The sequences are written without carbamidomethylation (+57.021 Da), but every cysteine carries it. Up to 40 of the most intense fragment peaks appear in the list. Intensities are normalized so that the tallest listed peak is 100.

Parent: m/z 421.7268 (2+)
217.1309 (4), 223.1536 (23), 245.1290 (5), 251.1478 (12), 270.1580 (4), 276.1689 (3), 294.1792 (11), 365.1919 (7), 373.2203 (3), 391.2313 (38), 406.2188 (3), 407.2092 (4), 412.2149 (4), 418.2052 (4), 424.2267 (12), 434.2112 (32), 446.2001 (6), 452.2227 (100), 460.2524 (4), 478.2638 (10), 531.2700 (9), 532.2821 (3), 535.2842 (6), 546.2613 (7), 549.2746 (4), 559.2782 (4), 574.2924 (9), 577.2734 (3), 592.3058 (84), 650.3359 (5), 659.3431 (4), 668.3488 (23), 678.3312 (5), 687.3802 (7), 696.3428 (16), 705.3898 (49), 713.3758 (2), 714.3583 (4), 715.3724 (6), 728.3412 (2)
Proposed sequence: HIGGSPFK
Est. probability: 99%
Error: -6.6 ppm; Cleavages seen: 7 of 7; Protein: Filamin-A (FLNA, P21333); Precursor neutral mass: 841.439 Da; Peptide ends: one end was not made by the enzyme
Marked peaks: {"217.13": "int PF-CO", "223.15": "a2", "245.13": "int PF", "251.15": "b2", "276.17": "y2-H2O", "294.18": "y2", "365.19": "b4", "373.22": "y3-H2O", "391.23": "y3", "424.23": "a5", "434.21": "b5-H2O", "452.22": "b5", "460.25": "y4-H2O", "478.26": "y4", "531.27": "b6-H2O", "535.28": "y5", "549.27": "b6", "574.29": "y6-H2O", "592.31": "y6", "668.35": "a7", "678.33": "b7-H2O", "687.38": "y7-H2O", "696.34": "b7", "705.39": "y7"}

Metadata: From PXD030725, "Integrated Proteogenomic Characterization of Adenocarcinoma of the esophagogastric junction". Species: Homo sapiens. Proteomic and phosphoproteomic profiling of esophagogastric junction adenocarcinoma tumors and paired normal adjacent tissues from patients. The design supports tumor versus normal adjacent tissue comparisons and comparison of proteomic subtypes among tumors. Conditions of this sample: material: esophagogastric junction tissue. Digestion: trypsin. The measurements were made on autoflex.